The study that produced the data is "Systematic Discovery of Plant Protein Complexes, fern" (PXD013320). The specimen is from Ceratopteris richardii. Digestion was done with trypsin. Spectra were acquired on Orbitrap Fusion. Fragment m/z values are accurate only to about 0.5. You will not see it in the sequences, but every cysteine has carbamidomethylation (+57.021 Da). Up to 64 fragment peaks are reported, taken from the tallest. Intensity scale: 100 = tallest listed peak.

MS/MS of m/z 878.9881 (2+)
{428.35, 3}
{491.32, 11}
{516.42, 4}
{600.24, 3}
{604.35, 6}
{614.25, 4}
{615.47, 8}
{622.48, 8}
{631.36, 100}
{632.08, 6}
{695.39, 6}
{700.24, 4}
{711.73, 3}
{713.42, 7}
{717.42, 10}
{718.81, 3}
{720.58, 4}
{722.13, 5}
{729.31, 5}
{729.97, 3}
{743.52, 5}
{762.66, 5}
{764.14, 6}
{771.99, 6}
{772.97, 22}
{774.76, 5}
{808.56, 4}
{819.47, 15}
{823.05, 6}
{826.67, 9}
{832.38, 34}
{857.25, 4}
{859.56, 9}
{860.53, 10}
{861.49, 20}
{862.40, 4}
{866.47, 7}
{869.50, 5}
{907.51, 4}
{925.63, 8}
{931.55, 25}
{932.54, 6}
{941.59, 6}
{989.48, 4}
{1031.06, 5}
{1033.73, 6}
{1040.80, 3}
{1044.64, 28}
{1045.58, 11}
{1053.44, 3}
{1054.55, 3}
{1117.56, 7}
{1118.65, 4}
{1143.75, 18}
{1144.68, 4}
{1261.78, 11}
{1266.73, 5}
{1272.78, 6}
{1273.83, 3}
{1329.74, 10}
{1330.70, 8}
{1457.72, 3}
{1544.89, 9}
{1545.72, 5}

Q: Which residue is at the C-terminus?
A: Lysine, K.

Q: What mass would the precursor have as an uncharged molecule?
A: It comes to 1755.962 Da, via (m/z − 1.00728) × 2.

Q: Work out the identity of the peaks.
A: 491.32 y5, 604.35 y6 +L, 717.42 y7 +L, 832.38 y8 +D, 931.55 y9 +V, 1044.64 y10 +L, 1143.75 y11 +V, 1272.78 y12 +E, 1329.74 y13 +G, 1544.89 y15 +SQ, 772.97 y15^2, 428.35 b4, 614.25 b6 +GE, 713.42 b7 +V, 826.67 b8 +L, 925.63 b9 +V, 1266.73 b12 +DLL, 695.39 b7-H2O, 808.56 b8-H2O, 907.51 b9-H2O, 932.54 y9+i, 1045.58 y10+i, 1144.68 y11+i, 1273.83 y12+i, 1330.70 y13+i, 1545.72 y15+i

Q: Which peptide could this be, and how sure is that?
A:
1. IVSQGEVLVDLLEGGTK: 0.99

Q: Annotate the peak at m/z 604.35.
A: You are looking at y6 at m/z 604.35, which corresponds to the last 6 residues (LEGGTK), charge 1+.

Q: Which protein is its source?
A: Dihydrolipoyl dehydrogenase (KP509_15G030200, A0A8T2T6V8), residues 167 to 183.

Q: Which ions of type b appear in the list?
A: b4, b6, b7, b8, b9 and b12.

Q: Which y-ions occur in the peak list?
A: y5, y6, y7, y8, y9, y10, y11, y12, y13 and y15.